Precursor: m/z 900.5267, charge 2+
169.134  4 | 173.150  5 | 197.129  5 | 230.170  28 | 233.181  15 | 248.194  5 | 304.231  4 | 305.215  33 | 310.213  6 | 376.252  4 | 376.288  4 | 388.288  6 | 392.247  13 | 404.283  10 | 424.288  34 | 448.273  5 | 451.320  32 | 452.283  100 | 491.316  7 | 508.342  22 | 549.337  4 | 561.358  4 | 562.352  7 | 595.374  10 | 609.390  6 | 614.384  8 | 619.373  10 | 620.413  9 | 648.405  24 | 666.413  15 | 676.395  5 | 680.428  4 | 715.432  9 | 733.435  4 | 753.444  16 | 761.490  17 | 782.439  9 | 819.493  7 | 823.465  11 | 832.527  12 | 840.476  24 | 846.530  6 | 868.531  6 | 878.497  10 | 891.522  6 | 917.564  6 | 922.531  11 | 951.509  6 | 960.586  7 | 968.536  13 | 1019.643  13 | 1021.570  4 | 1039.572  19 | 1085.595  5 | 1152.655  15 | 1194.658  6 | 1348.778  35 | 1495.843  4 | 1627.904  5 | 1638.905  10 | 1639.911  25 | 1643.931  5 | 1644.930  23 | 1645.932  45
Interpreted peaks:
451.320  y1
508.342  y2
609.390  y3
666.413  y4
753.444  y5
840.476  y6
968.536  y7
1039.572  y8
1152.655  y9
1348.778  y11
452.283  b1
549.337  b2
648.405  b3
761.490  b4
832.527  b5
960.586  b6
491.316  y2-NH3
951.509  y7-NH3
1021.570  y8-H2O
424.288  a1
620.413  a3
891.522  parent-H2O²⁺
169.134  internal-PV-CO
197.129  internal-PV
310.213  internal-PVL
305.215  whole tag
Leading candidate: [TMTpro]-FPVLAQSSGTGK[TMTpro] (0.99)
Chemical formula: C69[13C]14H136N16[15N]4O23
Monoisotopic mass: 1799.0438 Da
Precursor error: -2.8 ppm
Bonds covered: 11 of 11
From protein: mRNA-decapping enzyme 1B (DCP1B, Q8IZD4)
Position in protein: 477-488
Species: Homo sapiens
Observed mass: 1799.039 Da

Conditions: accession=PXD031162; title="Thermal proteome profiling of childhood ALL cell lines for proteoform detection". The sample was taken from Homo sapiens. Thermal proteome profiling of 20 childhood B cell precursor acute lymphoblastic leukemia cell lines was used to detect functional proteoform groups from peptide melting curves and to link proteoform thermal stability to drug sensitivity. Each TMTpro 16-plex set combines eight heating temperatures (41–63 °C) of two cell lines and was deeply fractionated by HiRIEF before LC-MS/MS. Proteolysis: trypsin. These are HCD spectra acquired on Q Exactive HF.